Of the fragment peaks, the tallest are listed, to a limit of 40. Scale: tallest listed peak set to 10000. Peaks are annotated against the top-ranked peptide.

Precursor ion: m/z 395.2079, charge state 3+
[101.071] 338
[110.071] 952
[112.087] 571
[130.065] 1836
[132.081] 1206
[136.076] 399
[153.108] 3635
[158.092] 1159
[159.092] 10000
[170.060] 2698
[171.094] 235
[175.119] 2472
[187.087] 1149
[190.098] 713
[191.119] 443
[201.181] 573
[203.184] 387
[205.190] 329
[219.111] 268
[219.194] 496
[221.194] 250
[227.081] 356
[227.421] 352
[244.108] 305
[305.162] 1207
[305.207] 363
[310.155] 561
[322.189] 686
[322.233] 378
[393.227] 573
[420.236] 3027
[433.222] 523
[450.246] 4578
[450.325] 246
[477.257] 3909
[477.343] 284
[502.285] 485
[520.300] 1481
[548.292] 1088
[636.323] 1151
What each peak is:
112.09  imm. R-NH3
158.09  y1-NH3
159.09  imm. W
175.12  y1
191.12  AF-CO internal
219.11  AF internal
244.11  WG internal
305.16  y2-NH3
310.16  y5-NH3++
322.19  y2
393.23  y3
420.24  b1
433.22  y4-NH3
450.25  y4
477.26  b2
520.30  a3
548.29  b3
636.32  y5
Call: [+304.2054]-DGAWGAFR
ID confidence: 99%
Molecular formula: C47[13C]7H78N15[15N]O14
Theoretical neutral mass: 1182.6089 Da
Intensity explained: 66%
Measured neutral mass: 1182.602 Da

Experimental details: Biological source: Capra hircus. Conditions of this sample: strain: Anhui white goat; material: ovary; itraq mix: prepubertal and pubertal ovaries. The proteins were cleaved with trypsin. Instrument | Q Exactive HF.